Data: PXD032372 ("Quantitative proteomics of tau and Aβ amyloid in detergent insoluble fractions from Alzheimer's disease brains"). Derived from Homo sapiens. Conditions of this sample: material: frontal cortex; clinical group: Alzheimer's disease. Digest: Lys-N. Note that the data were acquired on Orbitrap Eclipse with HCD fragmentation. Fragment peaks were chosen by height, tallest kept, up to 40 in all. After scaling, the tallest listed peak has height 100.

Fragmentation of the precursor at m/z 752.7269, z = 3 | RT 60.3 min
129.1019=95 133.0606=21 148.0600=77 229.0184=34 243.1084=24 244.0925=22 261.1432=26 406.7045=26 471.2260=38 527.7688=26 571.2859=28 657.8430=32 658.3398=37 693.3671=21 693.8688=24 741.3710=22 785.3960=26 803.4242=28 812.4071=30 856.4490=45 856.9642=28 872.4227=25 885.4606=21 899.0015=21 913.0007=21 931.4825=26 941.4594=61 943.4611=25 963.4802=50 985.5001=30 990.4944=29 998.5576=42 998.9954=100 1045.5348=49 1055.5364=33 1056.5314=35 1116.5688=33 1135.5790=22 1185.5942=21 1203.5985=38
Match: KLSLAQEDLISN[Deamidated]RNQIGNQN
Estimated confidence: 55%
Alternatives: KLSLAQEDLISNRN[Deamidated]QIGNQN (prob. 20%); KLSLAQEDLISNRNQ[Deamidated]IGNQN (prob. 5%)
From protein: Early endosome antigen 1 (EEA1, Q15075)
Position in protein: 1055-1074
Organism: Homo sapiens
Measured neutral mass: 2255.159 Da
Peak annotations, taking the likeliest candidate: y1+ (133.0606), y2-H2O+ (243.1084), y2-NH3+ (244.0925), b15++ (856.4490), y15++ (872.4227), b8+ (885.4606), b16++ (913.0007), y8+ (943.4611), b9+ (998.5576), y18-H2O++ (998.9954), y19-H2O++ (1055.5364)